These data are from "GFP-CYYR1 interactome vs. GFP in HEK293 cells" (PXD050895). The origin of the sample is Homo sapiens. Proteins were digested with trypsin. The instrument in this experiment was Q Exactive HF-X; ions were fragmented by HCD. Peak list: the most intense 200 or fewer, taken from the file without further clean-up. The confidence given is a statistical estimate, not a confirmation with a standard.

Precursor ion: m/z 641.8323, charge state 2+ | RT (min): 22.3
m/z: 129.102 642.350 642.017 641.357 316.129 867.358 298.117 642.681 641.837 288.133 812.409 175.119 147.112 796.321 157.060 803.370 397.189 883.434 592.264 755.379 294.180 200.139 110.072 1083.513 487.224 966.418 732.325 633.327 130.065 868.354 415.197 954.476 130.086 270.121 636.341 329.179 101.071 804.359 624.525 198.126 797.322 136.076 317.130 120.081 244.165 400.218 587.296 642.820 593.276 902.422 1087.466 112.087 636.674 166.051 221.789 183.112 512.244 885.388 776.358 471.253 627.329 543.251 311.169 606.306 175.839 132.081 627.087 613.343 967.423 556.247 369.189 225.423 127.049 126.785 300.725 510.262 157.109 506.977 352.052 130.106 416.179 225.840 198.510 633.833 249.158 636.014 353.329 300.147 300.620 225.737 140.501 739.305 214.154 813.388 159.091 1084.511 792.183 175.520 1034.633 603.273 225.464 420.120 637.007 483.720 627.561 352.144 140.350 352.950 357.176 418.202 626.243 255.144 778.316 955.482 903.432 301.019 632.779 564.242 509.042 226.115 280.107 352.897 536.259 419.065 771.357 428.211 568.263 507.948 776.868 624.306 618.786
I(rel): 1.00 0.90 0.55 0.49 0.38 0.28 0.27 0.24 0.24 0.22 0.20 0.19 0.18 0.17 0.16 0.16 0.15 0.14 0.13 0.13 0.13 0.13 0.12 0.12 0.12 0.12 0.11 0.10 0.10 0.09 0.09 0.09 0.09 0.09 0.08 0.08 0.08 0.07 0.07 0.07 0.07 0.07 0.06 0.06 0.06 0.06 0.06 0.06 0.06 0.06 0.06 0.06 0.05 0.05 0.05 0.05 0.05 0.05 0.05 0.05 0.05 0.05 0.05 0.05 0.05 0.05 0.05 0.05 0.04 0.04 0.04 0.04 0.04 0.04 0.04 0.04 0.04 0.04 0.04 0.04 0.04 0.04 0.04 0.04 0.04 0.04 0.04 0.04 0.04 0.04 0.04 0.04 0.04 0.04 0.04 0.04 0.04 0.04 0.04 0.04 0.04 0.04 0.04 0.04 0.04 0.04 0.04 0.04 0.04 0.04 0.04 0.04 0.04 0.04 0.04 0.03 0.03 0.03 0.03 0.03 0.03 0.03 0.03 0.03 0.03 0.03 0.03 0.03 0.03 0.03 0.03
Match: AKEAAGPAPSPMR (confidence 99%)
Calculated mass: 1281.6500 Da; Mass error: +0.1 ppm; Explained intensity: 15%; Taxon: Homo sapiens
Interpreted peaks: [(812.409, "y(8)"), (175.119, "y(1)"), (883.434, "y(9)"), (755.379, "y(7)"), (200.139, "b(2)"), (1083.513, "y(11)"), (633.327, "p-NH3^2"), (954.476, "y(10)"), (329.179, "b(3)"), (400.218, "b(4)"), (587.296, "y(5)"), (112.087, "immonium R-NH3"), (183.112, "b(2)-NH3"), (471.253, "b(5)"), (311.169, "b(3)-H2O"), (606.306, "y(12)^2"), (369.189, "y(7)-H2O^2"), (510.262, "b(6)-H2O"), (157.109, "y(1)-H2O"), (633.833, "p-NH3^2+i"), (1084.511, "y(11)+i"), (955.482, "y(10)+i")]